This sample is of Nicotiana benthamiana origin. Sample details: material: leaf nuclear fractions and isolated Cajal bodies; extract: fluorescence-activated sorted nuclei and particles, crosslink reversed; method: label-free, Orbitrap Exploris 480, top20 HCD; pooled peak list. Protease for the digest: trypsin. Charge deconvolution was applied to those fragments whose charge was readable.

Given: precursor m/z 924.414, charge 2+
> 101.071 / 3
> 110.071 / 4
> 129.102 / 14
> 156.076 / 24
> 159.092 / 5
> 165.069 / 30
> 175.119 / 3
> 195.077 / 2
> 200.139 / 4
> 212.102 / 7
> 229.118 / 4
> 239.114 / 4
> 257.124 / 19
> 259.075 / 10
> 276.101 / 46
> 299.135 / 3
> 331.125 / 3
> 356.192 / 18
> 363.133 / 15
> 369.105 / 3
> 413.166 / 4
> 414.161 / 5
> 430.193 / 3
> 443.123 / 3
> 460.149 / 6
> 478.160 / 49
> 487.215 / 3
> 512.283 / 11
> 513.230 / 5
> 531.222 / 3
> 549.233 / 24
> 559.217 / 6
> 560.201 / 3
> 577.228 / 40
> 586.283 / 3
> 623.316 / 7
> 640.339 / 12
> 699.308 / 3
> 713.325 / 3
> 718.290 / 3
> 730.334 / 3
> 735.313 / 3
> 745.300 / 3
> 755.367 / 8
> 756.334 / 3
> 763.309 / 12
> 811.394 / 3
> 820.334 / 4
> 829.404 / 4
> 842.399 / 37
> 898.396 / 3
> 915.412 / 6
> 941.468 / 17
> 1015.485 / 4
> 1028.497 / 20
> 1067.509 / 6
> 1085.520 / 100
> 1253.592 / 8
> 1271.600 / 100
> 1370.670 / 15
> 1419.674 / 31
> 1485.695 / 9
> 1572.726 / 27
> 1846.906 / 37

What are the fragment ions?
ion	m/z
y1 +H	156.076
y2 +T	257.124
y3 +V	356.192
y5 +GV	512.283
y6 +Q	640.339
y7 +D	755.367
y8 +S	842.399
y9 +V	941.468
y10 +S	1028.497
y11 +G	1085.520
y12 +W	1271.600
y13 +V	1370.670
y14 +D	1485.695
y15 +S	1572.726
b2 +M(+15.99)Q	276.101
b3 +S	363.133
b4 +D	478.160
b5 +V	577.228
b6 +W	763.309
b7 +G	820.334
y2-H2O	239.114
y6-NH3	623.316
y11-H2O	1067.509
y12-H2O	1253.592
b2-CH4SO	212.102
b2-NH3	259.075
b3-CH4SO	299.135
b4-CH4SO	414.161
b4-H2O	460.149
b5-CH4SO	513.230
b5-H2O	559.217
b5-NH3	560.201
b6-CH4SO	699.308
b6-H2O	745.300
b7-CH4SO	756.334
a5	549.233
a6	735.313
precursor-H2O^2+	915.412
QSD internal	331.125
QSDV internal	430.193
imm Q	101.071
imm H	110.071
imm W	159.092

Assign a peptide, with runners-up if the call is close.
M(+15.99)QSDVWGSVSDQGVVTH (0.99)

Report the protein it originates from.
Photosystem I P700 chlorophyll a apoprotein A1 (psaA, Q3C1H8, Nicotiana sylvestris), residues 612 to 628.

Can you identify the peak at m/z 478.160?
You are looking at b4 at m/z 478.160, which corresponds to the first 4 residues (MQSD), charge 1+.

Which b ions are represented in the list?
b2, b3, b4, b5, b6 and b7.

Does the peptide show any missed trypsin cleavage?
No.